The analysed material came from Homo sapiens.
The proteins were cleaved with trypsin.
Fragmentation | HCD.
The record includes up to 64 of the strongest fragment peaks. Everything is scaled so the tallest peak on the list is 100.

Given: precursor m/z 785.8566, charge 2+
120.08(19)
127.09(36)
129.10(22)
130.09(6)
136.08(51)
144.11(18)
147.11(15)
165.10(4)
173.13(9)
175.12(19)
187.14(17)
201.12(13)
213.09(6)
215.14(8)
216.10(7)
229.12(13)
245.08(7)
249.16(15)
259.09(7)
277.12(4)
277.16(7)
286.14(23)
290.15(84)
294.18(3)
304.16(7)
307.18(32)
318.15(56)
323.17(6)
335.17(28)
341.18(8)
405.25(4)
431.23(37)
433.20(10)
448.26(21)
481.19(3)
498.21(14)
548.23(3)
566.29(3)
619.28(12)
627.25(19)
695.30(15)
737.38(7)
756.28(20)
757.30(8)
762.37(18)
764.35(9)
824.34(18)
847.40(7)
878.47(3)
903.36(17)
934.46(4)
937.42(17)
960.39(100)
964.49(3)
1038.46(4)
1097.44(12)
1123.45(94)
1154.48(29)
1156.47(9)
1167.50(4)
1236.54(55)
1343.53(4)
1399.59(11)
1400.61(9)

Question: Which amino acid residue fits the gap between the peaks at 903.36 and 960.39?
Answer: Gap of 57.03 observed, consistent with residue mass 57.02 for glycine (G).

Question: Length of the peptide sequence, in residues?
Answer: Its length is 11 residues.

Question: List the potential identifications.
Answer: [Carbamyl]-KYLYGFEEYC[Carbamidomethyl]R, almost certain, 98%

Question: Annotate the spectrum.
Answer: 120.08 = imm. F | 136.08 = imm. Y | 144.11 = a(1) | 175.12 = y(1) | 249.16 = int YL-CO | 259.09 = int EE | 277.12 = int FE | 277.16 = int YL | 307.18 = a(2) | 318.15 = b(2)-NH3 | 335.17 = b(2) | 431.23 = b(3)-NH3 | 448.26 = b(3) | 481.19 = y(3)-NH3 | 498.21 = y(3) | 627.25 = y(4) | 903.36 = y(6) | 960.39 = y(7) | 1123.45 = y(8) | 1236.54 = b(9) | 1399.59 = y(10)